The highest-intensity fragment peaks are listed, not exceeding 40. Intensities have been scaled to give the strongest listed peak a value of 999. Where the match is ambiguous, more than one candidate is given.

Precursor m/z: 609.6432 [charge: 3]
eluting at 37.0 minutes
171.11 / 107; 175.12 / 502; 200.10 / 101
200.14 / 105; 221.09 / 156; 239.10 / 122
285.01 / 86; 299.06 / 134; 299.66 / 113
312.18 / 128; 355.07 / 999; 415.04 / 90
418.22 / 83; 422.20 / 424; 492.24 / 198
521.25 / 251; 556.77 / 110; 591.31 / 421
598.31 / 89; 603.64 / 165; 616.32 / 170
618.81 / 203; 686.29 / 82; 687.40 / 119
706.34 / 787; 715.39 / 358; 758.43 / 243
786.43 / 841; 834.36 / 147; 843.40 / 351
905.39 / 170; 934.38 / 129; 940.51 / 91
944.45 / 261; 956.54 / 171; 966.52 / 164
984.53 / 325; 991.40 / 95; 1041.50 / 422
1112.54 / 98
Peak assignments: 175.12 y1 +R | 492.24 y4 +TTD | 591.31 y5 +V | 706.34 y6 +D | 843.40 y7 +H | 422.20 y7 2+ | 944.45 y8 +T | 1041.50 y9 +P | 521.25 y9 2+ | 1112.54 y10 +A | 556.77 y10 2+ | 418.22 b3 +FRN | 616.32 b5 +PT | 715.39 b6 +V | 786.43 b7 +A | 984.53 b9 +PT | 618.81 b11 2+ +HD | 598.31 b5-H2O | 299.66 b5-H2O 2+ | 966.52 b9-H2O | 687.40 a6 | 758.43 a7 | 956.54 a9 | 603.64 precursor-H2O 3+ | 171.11 int(VA)
Potential peptides: {"FRNPTVAPTHDVTTDR": "99%"}
Mods: none | Molecular formula: C78H123N25O26 | Theoretical neutral mass: 1825.9071 Da | Matched intensity: 73% | Bonds covered: 10 of 15 | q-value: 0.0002 | Residues whose order the peaks leave open: F1-N3, P4-T5, T13-D15

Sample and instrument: Digestion was done with trypsin. Which instrument and fragmentation? Orbitrap Fusion and HCD.